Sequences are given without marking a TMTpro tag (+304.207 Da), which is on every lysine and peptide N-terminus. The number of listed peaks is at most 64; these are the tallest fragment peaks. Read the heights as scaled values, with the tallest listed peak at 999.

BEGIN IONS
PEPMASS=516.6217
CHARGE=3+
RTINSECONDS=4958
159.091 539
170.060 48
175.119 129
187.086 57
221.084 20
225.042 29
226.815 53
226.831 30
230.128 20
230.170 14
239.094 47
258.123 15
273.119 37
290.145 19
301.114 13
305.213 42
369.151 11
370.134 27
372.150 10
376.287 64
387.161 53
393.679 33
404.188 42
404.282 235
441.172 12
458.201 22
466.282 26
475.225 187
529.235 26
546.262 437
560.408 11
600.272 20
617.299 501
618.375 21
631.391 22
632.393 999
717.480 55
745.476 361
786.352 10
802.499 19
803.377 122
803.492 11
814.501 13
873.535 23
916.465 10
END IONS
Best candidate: VIDIWAAANDR
Probability correct: 0.99
Monoisotopic mass: 1546.8428 Da
Cleavages seen: 9 of 10
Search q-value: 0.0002
Precursor neutral mass: 1546.843 Da
Order taken from the database: I2-D3
Matched peaks: 159.09 -> immonium W, 175.12 -> y1, 230.13 -> int WA-CO, 258.12 -> int WA, 273.12 -> y2-NH3, 290.15 -> y2, 301.11 -> int AND, 305.21 -> tag ion, 372.15 -> int AAND, 376.29 -> a1, 387.16 -> y3-NH3, 393.68 -> y7-NH3²⁺, 404.19 -> y3, 404.28 -> b1, 458.20 -> y4-NH3, 475.23 -> y4, 529.24 -> y5-NH3, 546.26 -> y5, 600.27 -> y6-NH3, 617.30 -> y6, 632.39 -> b3, 717.48 -> a4, 745.48 -> b4, 786.35 -> y7-NH3, 803.38 -> y7, 916.47 -> y8

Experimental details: Peptides were produced with trypsin as the protease. Measured on Orbitrap Fusion Lumos.